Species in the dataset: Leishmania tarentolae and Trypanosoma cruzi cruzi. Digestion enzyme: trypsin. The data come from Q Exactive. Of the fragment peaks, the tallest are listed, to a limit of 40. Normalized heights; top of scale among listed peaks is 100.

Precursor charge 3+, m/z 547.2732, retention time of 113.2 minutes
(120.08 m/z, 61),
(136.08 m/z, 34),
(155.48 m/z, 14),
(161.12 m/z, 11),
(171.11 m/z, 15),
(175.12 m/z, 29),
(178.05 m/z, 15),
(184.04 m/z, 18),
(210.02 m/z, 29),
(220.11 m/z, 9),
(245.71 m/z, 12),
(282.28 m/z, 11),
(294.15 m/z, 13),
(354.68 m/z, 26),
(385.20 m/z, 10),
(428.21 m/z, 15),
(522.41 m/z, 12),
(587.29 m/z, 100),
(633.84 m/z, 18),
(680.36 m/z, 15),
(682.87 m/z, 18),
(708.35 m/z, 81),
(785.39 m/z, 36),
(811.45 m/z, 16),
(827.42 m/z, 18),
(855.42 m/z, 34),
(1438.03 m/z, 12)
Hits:
1. PMRPPEFPTPWER, fairly confident, 90%
Modified residues: none | Precursor mass error: +0.1 ppm | Cleavages seen: 5 of 12 | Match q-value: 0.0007 | Neutral mass: 1638.798 Da | Stretches of unproven order: P1-R3, P4-E6, P8-T9, P10-E12
Peak annotations:
120.08 imm. F
175.12 y1
294.15 y4²⁺
354.68 b6²⁺
385.20 b3
428.21 b7²⁺
587.29 y4
680.36 a6
708.35 b6
785.39 y6
827.42 a7
855.42 b7